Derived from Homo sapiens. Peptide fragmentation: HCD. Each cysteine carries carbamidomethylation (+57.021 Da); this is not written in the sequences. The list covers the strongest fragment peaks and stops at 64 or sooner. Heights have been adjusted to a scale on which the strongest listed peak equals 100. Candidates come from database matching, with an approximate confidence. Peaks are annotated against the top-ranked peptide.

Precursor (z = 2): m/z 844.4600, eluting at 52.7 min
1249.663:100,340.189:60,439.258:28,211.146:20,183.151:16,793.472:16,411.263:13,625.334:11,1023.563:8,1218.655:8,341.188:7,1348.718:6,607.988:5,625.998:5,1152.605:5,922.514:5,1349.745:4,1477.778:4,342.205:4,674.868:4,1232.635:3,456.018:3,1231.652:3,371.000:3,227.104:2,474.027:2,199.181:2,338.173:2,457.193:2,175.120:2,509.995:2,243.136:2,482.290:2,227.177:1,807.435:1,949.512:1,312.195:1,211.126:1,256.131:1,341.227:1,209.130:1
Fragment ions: 175.120 y1 +R, 482.290 y4 +GHL, 793.472 y7 +PTL, 922.514 y8 +E, 1023.563 y9 +T, 1152.605 y10 +E, 1249.663 y11 +P, 625.334 y11(2+), 1348.718 y12 +V, 674.868 y12(2+), 1477.778 y13 +E, 211.146 b2 +PL, 340.189 b3 +E, 439.258 b4 +V, 1231.652 y11-H2O, 1232.635 y11-NH3, 183.151 a2, 312.195 a3, 411.263 a4, 227.104 int PE, 243.136 int LE, 342.205 int LEV, 457.193 int PETE
Sequences that fit:
1. PLEVPETEPTLGHLR, 0.99
Mods: none
Chemical formula: C75H122N20O24
Share of listed intensity explained: 86%
Protein match: F-box only protein 7 (FBXO7, Q9Y3I1)
Position in protein: 13-27
Residues whose order the peaks leave open: P1-L2, P9-L11, G12-L14